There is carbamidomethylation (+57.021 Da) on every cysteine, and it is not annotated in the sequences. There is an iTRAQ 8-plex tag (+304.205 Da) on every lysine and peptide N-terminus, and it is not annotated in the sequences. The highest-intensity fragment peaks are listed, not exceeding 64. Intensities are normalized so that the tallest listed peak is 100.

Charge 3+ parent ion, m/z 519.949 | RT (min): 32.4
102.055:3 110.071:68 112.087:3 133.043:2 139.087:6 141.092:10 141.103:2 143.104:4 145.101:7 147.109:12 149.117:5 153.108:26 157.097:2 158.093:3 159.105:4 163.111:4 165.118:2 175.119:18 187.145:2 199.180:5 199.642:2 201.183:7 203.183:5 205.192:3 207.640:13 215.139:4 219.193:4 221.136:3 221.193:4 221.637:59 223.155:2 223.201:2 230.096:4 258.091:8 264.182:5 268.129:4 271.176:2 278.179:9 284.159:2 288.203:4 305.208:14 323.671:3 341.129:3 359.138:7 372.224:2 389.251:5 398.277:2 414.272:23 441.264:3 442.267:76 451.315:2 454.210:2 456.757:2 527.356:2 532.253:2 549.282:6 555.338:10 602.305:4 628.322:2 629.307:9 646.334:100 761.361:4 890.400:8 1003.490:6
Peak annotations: y(1) +R at 175.119 | y(2) +L at 288.203 | y(3) +T at 389.251 | y(4) +C at 549.282 | y(5) +P at 646.334 | y(5) 2+ at 323.671 | y(6) +D at 761.361 | y(7) +E at 890.400 | y(8) +I at 1003.490 | b(1) +H at 442.267 | b(1) 2+ at 221.637 | b(2) 2+ +I at 278.179 | b(5) 2+ +IED at 456.757 | y(1)-NH3 at 158.093 | y(2)-NH3 at 271.176 | y(3)-NH3 at 372.224 | y(4)-NH3 at 532.253 | y(5)-H2O at 628.322 | y(5)-NH3 at 629.307 | a(1) at 414.272 | a(2) at 527.356 | internal TL-CO at 187.145 | internal TL at 215.139 | internal PC-CO at 230.096 | internal PC at 258.091 | internal PCT-H2O at 341.129 | internal PCT at 359.138 | imm E at 102.055 | imm H at 110.071 | imm R-NH3 at 112.087 | imm C(cam) at 133.043
Interpretation: HIIEDPCTLR
ID confidence: 0.99
Theoretical neutral mass: 1556.8288 Da
Explained intensity: 71%
Cleavages seen: 9 of 9
Taxon: Capra hircus
Neutral mass: 1556.825 Da
Residues whose order the peaks leave open: none

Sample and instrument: Sample origin: Capra hircus. Experimental condition: strain: Anhui white goat; material: ovary; itraq mix: prepubertal and pubertal ovaries. Proteolysis was carried out with trypsin. Tandem mass spectra were obtained on Q Exactive HF.